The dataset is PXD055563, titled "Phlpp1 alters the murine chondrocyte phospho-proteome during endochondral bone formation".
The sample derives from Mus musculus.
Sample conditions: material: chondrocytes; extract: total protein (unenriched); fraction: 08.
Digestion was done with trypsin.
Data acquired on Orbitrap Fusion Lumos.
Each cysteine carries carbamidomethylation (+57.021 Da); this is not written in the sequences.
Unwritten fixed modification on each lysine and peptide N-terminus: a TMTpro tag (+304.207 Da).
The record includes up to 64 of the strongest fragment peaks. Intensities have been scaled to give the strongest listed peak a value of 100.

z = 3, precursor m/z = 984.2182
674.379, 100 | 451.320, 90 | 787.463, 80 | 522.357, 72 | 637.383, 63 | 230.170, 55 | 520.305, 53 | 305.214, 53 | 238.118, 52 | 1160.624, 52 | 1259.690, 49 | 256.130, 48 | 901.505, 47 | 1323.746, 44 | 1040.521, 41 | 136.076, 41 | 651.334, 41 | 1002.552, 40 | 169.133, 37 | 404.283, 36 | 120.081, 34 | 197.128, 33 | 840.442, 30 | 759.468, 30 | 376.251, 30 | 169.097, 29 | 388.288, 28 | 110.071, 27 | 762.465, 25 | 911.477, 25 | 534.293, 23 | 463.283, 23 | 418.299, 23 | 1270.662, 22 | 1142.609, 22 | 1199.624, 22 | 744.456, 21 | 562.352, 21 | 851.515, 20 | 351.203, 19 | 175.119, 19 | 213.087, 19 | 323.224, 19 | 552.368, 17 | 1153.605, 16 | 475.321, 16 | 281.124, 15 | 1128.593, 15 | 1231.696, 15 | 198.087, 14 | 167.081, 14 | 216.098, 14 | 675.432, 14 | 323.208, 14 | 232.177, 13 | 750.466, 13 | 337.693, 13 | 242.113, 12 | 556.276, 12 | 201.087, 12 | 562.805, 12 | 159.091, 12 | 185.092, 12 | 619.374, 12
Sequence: ASGPGLNTTGVPASLPVEFTIDAK
Probability: 99%
Also possible: none
Modified residues: only the fixed ones; Mass error: +0.7 ppm; Bonds covered: 15 of 23; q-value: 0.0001; From protein: Filamin-A (Flna, Q8BTM8); Measured neutral mass: 2949.633 Da; Stretches of unproven order: P4-G5, T9-G10, P12-L15, P16-F19
Identified fragments: 674.379 [b5], 451.320 [y1], 787.463 [b6], 522.357 [y2], 637.383 [y3], 520.305 [b3], 305.214 [intact tag], 238.118 [int. PAS-H2O], 1160.624 [b10], 1259.690 [b11], 256.130 [int. PAS], 901.505 [b7], 1323.746 [y9], 1002.552 [b8], 169.133 [int. VP-CO], 120.081 [imm F], 197.128 [int. VP], 759.468 [a6], 376.251 [b1], 169.097 [int. PA], 463.283 [b2], 1142.609 [b10-H2O], 851.515 [y5], 1231.696 [a11], 198.087 [int. NT-H2O], 216.098 [int. NT], 750.466 [y4], 242.113 [int. SGP], 619.374 [y3-H2O]